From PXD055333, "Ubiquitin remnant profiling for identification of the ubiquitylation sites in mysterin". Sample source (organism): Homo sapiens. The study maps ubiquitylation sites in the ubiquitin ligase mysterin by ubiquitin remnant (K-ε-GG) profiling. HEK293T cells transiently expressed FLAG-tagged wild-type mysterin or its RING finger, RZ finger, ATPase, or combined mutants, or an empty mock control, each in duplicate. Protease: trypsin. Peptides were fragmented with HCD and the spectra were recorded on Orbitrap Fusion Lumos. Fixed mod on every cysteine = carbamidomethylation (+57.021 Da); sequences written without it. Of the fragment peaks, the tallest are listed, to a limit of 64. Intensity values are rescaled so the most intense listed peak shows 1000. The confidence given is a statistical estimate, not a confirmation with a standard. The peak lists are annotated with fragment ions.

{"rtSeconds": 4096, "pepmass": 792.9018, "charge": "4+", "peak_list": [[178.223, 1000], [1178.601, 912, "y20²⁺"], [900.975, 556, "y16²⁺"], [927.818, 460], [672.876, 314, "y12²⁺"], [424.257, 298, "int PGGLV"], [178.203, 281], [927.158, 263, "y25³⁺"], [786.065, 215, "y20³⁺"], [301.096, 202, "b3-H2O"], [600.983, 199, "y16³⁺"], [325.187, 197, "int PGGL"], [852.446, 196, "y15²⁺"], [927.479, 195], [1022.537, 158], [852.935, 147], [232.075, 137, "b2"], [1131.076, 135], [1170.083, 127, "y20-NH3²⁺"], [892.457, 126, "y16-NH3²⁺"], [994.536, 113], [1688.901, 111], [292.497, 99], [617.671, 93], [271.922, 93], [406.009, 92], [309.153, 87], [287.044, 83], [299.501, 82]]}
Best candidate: ACSAPGGLVPSEK(+114.04)PPMMPQAQPAIPRPNR (prob. 60%)
Measured neutral mass: 3167.578 Da